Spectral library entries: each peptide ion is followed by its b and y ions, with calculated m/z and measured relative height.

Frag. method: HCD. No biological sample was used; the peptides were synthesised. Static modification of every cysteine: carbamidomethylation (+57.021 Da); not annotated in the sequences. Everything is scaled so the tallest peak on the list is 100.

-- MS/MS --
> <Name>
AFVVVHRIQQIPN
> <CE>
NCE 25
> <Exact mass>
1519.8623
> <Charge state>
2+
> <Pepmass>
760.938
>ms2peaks
133.061/1 "y1"
219.113/6 "b2"
230.114/68 "y2"
318.181/13 "b3"
343.198/7 "y3"
417.250/11 "b4"
471.256/2 "y4"
503.283/1 "y8^2"
516.318/4 "b5"
525.814/4 "b9^2"
552.817/3 "y9^2"
589.843/53 "b10^2"
599.315/2 "y5"
602.352/3 "y10^2"
646.385/100 "b11^2"
651.886/4 "y11^2"
653.377/4 "b6"
694.912/6 "b12^2"
809.478/4 "b7"
868.500/6 "y7"
922.562/5 "b8"
1005.559/13 "y8"
1050.621/5 "b9"
1104.627/7 "y9"
1178.679/6 "b10"
1203.696/4 "y10"
1291.763/36 "b11"

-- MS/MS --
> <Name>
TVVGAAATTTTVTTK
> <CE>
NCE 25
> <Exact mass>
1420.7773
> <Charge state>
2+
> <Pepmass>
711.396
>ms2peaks
147.113/3 "y1"
201.123/100 "b2"
248.160/6 "y2"
300.192/28 "b3"
349.208/20 "y3"
357.213/12 "b4"
428.250/18 "b5"
448.277/6 "y4"
499.287/15 "b6"
533.293/3 "y11^2"
549.324/8 "y5"
561.804/3 "y12^2"
570.325/9 "b7"
611.338/83 "y13^2"
650.372/14 "y6"
660.872/2 "y14^2"
751.420/30 "y7"
772.420/1 "b9"
852.467/67 "y8"
873.468/1 "b10"
923.504/80 "y9"
994.542/75 "y10"
1065.579/23 "y11"
1122.600/91 "y12"
1221.668/52 "y13"

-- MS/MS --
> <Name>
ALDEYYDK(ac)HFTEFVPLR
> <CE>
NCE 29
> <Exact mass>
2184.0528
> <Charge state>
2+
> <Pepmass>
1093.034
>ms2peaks
175.119/11 "y1"
185.128/6 "b2"
300.155/7 "b3"
385.256/100 "y3"
429.198/10 "b4"
631.393/13 "y5"
658.362/9 "y10^2"
797.407/10 "y12^2"
861.483/44 "y7"
878.938/30 "y13^2"
943.460/8 "y14^2"
1000.973/11 "y15^2"
1008.551/58 "y8"
1145.610/53 "y9"
1177.516/22 "b9"
1315.716/24 "y10"
1324.584/10 "b10"
1430.743/30 "y11"
1593.806/23 "y12"
1800.812/10 "b14"

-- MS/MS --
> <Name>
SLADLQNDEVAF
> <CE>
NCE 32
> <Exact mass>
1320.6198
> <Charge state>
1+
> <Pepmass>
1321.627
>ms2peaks
166.086/2 "y1"
201.123/63 "b2"
237.123/6 "y2"
272.160/24 "b3"
387.187/100 "b4"
465.234/2 "y4"
500.271/53 "b5"
628.330/21 "b6"
694.304/2 "y6"
742.373/11 "b7"
822.363/11 "y7"
857.400/20 "b8"
986.443/14 "b9"
1085.511/3 "b10"

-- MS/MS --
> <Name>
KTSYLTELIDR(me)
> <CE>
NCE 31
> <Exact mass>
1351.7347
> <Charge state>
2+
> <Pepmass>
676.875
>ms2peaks
189.135/40 "y1"
230.150/20 "b2"
304.162/6 "y2"
317.182/6 "b3"
417.246/9 "y3"
480.245/8 "b4"
530.330/20 "y4"
593.329/12 "b5"
659.372/29 "y5"
694.377/3 "b6"
760.420/85 "y6"
823.420/4 "b7"
873.504/55 "y7"
936.504/4 "b8"
1036.567/31 "y8"
1049.588/2 "b9"
1123.599/100 "y9"
1164.615/7 "b10"
1224.647/76 "y10"

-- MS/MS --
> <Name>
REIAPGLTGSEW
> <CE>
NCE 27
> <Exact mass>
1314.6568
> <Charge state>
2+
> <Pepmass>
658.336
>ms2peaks
205.097/60 "y1"
286.151/3 "b2"
334.140/11 "y2"
369.219/8 "b7^2"
399.235/17 "b3"
419.743/15 "b8^2"
421.172/4 "y3"
448.253/4 "b9^2"
470.272/100 "b4"
478.193/6 "y4"
491.769/5 "b10^2"
556.291/2 "b11^2"
567.325/3 "b5"
579.241/16 "y5"
624.346/15 "b6"
692.325/2 "y6"
737.430/66 "b7"
749.346/1 "y7"
838.478/30 "b8"
846.399/40 "y8"
895.500/20 "b9"
917.436/6 "y9"
982.532/30 "b10"
1111.574/70 "b11"

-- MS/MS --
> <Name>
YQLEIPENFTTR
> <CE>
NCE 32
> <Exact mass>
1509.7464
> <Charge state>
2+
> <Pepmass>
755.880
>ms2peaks
175.119/3 "y1"
276.167/1 "y2"
292.129/59 "b2"
377.214/3 "y3"
405.213/15 "b3"
432.714/3 "y7^2"
524.283/2 "y4"
534.256/12 "b4"
638.326/8 "y5"
767.368/2 "y6"
864.421/100 "y7"
977.505/23 "y8"
1106.548/21 "y9"
1219.632/35 "y10"

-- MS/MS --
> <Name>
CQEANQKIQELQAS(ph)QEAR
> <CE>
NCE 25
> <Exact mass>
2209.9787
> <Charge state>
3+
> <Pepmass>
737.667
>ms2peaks
175.119/22 "y1"
246.156/16 "y2"
289.096/80 "b2"
418.139/35 "b3"
486.732/17 "b8^2"
550.761/15 "b9^2"
615.283/84 "b10^2"
670.256/34 "y5"
671.825/50 "b11^2"
731.278/23 "b6"
735.854/47 "b12^2"
740.861/28 "y12^2"
741.293/49 "y6"
771.372/52 "b13^2"
861.912/43 "y14^2"
869.351/15 "y7"
897.431/73 "y15^2"
961.952/100 "y16^2"
972.457/33 "b8"
982.435/48 "y8"
983.422/21 "b16^2"
1111.478/28 "y9"
1342.642/15 "b11"

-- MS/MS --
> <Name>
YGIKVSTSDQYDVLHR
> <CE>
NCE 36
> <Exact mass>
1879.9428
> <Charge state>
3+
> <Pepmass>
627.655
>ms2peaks
156.593/3 "y2^2"
175.119/61 "y1"
221.092/19 "b2"
262.669/5 "y4^2"
312.178/40 "y2"
334.176/6 "b3"
425.262/52 "y3"
476.243/12 "b9^2"
524.330/66 "y4"
561.340/23 "b5"
639.357/100 "y5"
648.372/12 "b6"
749.419/14 "b7"
785.393/24 "b14^2"
802.421/76 "y6"
836.451/6 "b8"
930.479/7 "y7"
951.478/20 "b9"
1045.506/7 "y8"
1079.537/6 "b10"

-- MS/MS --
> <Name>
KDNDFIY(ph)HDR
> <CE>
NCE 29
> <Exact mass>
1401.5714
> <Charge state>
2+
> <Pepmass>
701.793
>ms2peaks
175.119/69 "y1"
244.129/20 "b2"
290.146/21 "y2"
427.205/34 "y3"
473.199/51 "b4"
580.232/25 "y8^2"
637.746/33 "y9^2"
670.234/82 "y4"
783.319/52 "y5"
930.387/100 "y6"
1045.414/27 "y7"
1159.457/35 "y8"
1228.467/16 "b9"
1274.484/36 "y9"